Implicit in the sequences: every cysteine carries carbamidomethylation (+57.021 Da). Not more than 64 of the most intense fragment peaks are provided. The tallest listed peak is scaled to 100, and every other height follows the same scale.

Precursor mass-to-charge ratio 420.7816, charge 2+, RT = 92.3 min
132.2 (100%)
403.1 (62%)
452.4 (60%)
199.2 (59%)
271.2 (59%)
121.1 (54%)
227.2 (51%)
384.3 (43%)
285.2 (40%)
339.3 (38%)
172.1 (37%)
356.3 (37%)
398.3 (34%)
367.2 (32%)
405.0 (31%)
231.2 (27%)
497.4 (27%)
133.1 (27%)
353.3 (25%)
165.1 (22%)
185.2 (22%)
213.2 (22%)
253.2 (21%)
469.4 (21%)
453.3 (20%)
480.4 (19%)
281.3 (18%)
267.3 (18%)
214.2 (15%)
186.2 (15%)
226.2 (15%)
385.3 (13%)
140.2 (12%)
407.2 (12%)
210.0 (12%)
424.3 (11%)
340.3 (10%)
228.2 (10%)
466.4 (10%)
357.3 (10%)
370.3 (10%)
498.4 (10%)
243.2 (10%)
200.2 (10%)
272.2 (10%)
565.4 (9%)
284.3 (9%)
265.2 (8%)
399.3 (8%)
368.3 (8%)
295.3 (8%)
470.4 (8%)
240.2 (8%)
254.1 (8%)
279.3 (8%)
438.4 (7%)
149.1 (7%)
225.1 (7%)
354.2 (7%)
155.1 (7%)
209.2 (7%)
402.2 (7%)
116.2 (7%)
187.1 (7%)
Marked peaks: 132.2 y1 +I, 231.2 y2 +V, 227.2 b2 +LL, 284.3 b3 +G, 398.3 b4 +N, 497.4 b5 +V, 213.2 y2-H2O, 209.2 b2-H2O, 480.4 b5-NH3, 199.2 a2, 399.3 b4 M+1, 498.4 b5 M+1
Top candidate: LLGNVLVI (prob. 50%); alternatively LLGNVIVI (prob. 50%)
Mass alone cannot separate the I and L versions.
Neutral mass: 839.549 Da

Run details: Proteins were subjected to digestion with trypsin. Fragmentation was done with HCD. Fragments were measured at unit resolution, so match them within 0.5 m/z.